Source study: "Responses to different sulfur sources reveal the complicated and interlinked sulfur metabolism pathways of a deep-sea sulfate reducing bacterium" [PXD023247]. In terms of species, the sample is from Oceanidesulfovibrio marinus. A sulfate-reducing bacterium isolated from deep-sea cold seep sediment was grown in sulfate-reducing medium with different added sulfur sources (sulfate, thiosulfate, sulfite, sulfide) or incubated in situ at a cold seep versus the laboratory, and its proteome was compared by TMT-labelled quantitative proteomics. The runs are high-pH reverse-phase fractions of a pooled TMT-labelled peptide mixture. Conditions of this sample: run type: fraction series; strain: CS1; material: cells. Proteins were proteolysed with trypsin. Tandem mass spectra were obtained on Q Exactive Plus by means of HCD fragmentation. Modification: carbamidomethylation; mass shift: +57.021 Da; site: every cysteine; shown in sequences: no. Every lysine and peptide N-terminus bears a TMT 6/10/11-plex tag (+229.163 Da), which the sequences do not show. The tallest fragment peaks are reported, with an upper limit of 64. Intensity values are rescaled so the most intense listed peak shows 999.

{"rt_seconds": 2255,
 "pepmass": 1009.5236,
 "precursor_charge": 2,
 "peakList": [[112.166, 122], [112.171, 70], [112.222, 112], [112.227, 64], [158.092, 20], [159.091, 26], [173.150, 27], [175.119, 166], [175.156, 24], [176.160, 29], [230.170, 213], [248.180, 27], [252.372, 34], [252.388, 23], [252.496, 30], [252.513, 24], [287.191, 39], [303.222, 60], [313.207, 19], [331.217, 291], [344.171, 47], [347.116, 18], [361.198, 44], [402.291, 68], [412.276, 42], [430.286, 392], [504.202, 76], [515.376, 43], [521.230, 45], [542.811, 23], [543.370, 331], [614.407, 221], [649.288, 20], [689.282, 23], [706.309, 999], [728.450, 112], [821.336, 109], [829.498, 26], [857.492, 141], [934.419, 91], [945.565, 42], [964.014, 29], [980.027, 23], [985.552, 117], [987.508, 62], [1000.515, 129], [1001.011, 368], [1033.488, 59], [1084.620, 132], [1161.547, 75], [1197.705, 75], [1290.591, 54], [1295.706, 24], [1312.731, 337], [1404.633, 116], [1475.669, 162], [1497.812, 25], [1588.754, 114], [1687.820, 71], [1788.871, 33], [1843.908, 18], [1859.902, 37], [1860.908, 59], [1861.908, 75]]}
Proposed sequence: TVLANEQVIDGQCWR
Match confidence: 99%
Modifications: only the fixed ones; Molecular formula: C84[13C]4H141N24[15N]O27S; Calculated monoisotopic mass: 2017.0254 Da; Explained intensity: 84%; Backbone bonds with an ion: 14 of 14; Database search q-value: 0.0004; Organism: Oceanidesulfovibrio marinus; Precursor neutral mass: 2017.033 Da; Residues the ladder does not order: none
Identified fragments:
158.092 → y1-NH3
159.091 → immonium W
175.119 → y1
230.170 → intact tag
303.222 → a1
331.217 → b1
344.171 → y2-NH3
347.116 → internal-CW
361.198 → y2
402.291 → a2
412.276 → b2-H2O
430.286 → b2
504.202 → y3-NH3
515.376 → a3
521.230 → y3
543.370 → b3
614.407 → b4
649.288 → y4
689.282 → y5-NH3
706.309 → y5
728.450 → b5
821.336 → y6
829.498 → a6
857.492 → b6
934.419 → y7
985.552 → b7
1000.515 → parent-H2O++
1001.011 → parent-NH3++
1033.488 → y8
1084.620 → b8
1161.547 → y9
1197.705 → b9
1290.591 → y10
1295.706 → b10-NH3
1312.731 → b10
1404.633 → y11
1475.669 → y12
1497.812 → b12
1588.754 → y13
1687.820 → y14
1843.908 → b14